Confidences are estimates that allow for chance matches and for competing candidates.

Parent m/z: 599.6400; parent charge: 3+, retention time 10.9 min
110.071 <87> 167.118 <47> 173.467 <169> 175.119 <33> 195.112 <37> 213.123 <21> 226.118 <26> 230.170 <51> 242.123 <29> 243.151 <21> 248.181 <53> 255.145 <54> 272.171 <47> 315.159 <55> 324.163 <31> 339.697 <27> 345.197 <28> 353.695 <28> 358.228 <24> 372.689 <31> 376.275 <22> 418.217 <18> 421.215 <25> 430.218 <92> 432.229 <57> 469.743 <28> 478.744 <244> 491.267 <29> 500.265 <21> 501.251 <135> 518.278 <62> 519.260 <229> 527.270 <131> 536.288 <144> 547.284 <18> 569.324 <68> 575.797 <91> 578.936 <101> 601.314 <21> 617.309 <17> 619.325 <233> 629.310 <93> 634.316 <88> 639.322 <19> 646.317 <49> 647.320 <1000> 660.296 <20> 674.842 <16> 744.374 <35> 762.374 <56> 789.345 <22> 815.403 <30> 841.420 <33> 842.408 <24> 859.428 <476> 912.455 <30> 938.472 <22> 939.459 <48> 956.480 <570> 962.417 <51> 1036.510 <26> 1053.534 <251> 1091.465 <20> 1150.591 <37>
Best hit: [TMT6plex]-DSSQPPPPQSSSTPR
Confidence in the match: 0.99
Molecular formula: C72[13C]4H122N21[15N]O28
Error: +4.3 ppm
Intensity explained: 78%
Backbone bonds with an ion: 12 of 14
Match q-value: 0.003
Source protein: VPS9 domain-containing protein (CTHT_0070730, G0SFG5)
Position in protein: 151-165
Species: Chaetomium thermophilum
Fragment assignments: 167.118 int PP-CO, 175.119 y(1), 195.112 int PP, 226.118 int QP, 230.170 cleaved tag, 255.145 y(2)-NH3, 272.171 y(2), 345.197 b(1), 372.689 y(7)-H2O++, 421.215 y(8)-H2O++, 430.218 y(8)++, 432.229 b(2), 469.743 y(9)-H2O++, 478.744 y(9)++, 491.267 a(3), 501.251 b(3)-H2O, 519.260 b(3), 527.270 y(10)++, 547.284 y(5), 575.797 y(11)++, 619.325 a(4), 629.310 b(4)-H2O, 634.316 y(6), 647.320 b(4), 744.374 b(5), 762.374 y(7), 841.420 b(6), 842.408 y(8)-NH3, 859.428 y(8), 938.472 b(7), 939.459 y(9)-NH3, 956.480 y(9), 1036.510 y(10)-NH3, 1053.534 y(10), 1150.591 y(11)

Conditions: Origin (species): Thermochaetoides thermophila. Digestion protease: trypsin. Run on Q Exactive Plus, fragmented with HCD.